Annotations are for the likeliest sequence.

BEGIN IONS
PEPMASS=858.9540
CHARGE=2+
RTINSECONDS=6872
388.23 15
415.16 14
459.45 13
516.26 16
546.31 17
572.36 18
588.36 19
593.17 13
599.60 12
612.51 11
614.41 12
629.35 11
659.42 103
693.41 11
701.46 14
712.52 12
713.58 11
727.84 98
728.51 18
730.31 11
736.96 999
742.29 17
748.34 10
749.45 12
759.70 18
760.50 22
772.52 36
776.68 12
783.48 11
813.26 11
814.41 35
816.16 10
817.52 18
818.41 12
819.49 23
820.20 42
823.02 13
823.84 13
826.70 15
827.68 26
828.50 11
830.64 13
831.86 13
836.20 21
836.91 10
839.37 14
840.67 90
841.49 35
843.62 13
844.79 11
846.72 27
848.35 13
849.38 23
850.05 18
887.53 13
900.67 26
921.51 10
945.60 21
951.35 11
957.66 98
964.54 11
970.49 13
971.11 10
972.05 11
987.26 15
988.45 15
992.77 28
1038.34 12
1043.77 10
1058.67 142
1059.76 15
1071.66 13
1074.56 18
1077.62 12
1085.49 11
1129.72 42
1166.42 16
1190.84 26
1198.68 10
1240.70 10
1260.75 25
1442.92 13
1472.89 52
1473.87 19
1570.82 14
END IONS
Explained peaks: {"772.52": "y8", "900.67": "y9", "957.66": "y10", "1058.67": "y11", "1129.72": "y12", "1260.75": "y13", "1472.89": "y15", "736.96": "y15++", "760.50": "b7", "945.60": "b9", "727.84": "y15-H2O++", "659.42": "b6 or y7", "1059.76": "y11 M+1", "1473.87": "y15 M+1"}
Peptide candidates:
- MIPDMATGQISIALGAK	0.99
Monoisotopic mass: 1715.8950 Da
Share of listed intensity explained: 59%
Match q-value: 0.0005
Order not shown by the fragments: M1-I2, P3-D4, I10-K17

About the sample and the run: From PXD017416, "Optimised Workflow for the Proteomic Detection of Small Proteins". The analysed material came from Bacillus subtilis subsp. subtilis str. 168. The sample: strain: 168 trp+; material: cells; extract: trypsin digest; method: LTQ Orbitrap Elite, CID. Peptides were generated by digestion with trypsin. Fragmentation was done with CID. The fragment scans are low resolution (about ±0.5 m/z).